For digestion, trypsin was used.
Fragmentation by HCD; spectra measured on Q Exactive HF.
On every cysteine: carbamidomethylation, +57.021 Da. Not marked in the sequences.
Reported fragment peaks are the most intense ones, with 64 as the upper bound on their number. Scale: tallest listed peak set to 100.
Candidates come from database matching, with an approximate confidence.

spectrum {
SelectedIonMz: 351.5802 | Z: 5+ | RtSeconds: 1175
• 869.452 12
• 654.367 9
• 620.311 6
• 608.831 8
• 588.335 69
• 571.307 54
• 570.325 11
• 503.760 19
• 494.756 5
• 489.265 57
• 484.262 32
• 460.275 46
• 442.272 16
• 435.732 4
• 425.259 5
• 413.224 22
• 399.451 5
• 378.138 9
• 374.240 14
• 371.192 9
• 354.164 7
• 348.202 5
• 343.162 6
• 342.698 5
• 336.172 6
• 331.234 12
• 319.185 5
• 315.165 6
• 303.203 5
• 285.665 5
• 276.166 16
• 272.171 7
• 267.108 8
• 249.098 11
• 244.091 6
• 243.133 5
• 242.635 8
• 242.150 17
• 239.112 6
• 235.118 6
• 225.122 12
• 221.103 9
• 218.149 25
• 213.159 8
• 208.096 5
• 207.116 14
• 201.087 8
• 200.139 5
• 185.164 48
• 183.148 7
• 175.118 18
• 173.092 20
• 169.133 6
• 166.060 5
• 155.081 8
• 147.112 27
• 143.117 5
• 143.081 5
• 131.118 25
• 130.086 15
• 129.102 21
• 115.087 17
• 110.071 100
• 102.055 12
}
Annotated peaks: {"E immonium": 102.055, "H immonium": 110.071, "a(2)": 115.087, "b(2)": 143.081, "y(1)": 175.118, "y(3)²⁺": 207.116, "int. GIA": 242.150, "y(4)²⁺": 242.635, "y(2)": 276.166, "y(10)³⁺": 336.172, "int. HPL": 348.202, "y(3)": 413.224, "y(4)": 484.262, "y(10)-H2O²⁺": 494.756, "y(10)²⁺": 503.760, "y(12)²⁺": 608.831, "y(6)": 654.367, "y(9)": 869.452}
Suggested sequence: AAEEHPLHGGTGIAHTR
ID confidence: 0.99
Theoretical neutral mass: 1752.8656 Da; Precursor error: -0.5 ppm; Matched intensity: 33%; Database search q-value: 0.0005; Observed mass: 1752.865 Da; Residues the ladder does not order: E3-H5, P6-L7, G9-T11, G12-I13